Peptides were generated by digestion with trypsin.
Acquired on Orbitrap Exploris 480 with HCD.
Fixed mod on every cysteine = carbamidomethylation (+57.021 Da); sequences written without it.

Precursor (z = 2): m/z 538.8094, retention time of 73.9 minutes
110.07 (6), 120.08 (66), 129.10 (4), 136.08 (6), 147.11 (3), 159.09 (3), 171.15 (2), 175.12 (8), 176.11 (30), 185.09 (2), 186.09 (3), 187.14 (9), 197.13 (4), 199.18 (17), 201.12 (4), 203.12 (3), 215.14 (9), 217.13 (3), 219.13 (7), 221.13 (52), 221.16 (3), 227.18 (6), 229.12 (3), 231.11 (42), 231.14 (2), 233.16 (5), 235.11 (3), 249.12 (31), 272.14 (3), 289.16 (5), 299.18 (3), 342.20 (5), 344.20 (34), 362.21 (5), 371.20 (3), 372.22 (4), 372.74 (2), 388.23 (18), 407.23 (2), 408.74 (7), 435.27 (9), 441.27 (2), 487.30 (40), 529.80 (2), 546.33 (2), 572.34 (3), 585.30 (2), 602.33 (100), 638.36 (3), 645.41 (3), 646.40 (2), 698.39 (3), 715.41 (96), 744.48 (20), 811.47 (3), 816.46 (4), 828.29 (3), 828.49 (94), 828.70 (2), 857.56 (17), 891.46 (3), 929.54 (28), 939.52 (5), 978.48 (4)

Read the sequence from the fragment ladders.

Charge 2+ and m/z 538.8094 put the neutral mass of the precursor at 1075.604 Da.

y fragments, read from the C-terminus, starting with one water and one proton (19.018):
y1 175.12: +156.10 = R
y2 289.16: +114.04 = N
y3 388.23: +99.07 = V
y4 487.30: +99.07 = V
y5 602.33: +115.03 = D
y6 715.41: +113.08 = L/I
y7 828.49: +113.08 = L/I
y8 929.54: +101.05 = T
From the last y ion up to MH+: 147.07 = F

b ladder, starting at 1.007 for a proton, read from the N-terminus:
b2 249.12: +248.11 = a gap (could be F + T, in either order)
b3 362.21: +113.09 = L/I

Matched peptide: FTLLDVVNR. Calculated mass: 1075.603 Da. Note that the steps do not separate L from I.

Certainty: 99%
Fragment annotation: 175.12 -> y1 | 289.16 -> y2 | 388.23 -> y3 | 487.30 -> y4 | 602.33 -> y5 | 715.41 -> y6 | 828.49 -> y7 | 929.54 -> y8 | 249.12 -> b2 | 362.21 -> b3 | 272.14 -> y2-NH3 | 371.20 -> y3-NH3 | 585.30 -> y5-NH3 | 698.39 -> y6-NH3 | 811.47 -> y7-NH3 | 231.11 -> b2-H2O | 344.20 -> b3-H2O | 221.13 -> a2 | 529.80 -> precursor-H2O(2+) | 187.14 -> TL-CO internal | 197.13 -> TL-H2O internal | 199.18 -> LL-CO internal | 201.12 -> LD-CO internal | 215.14 -> TL internal | 227.18 -> LL internal | 229.12 -> LD internal | 342.20 -> LLD internal | 441.27 -> LLDV internal | 120.08 -> F immonium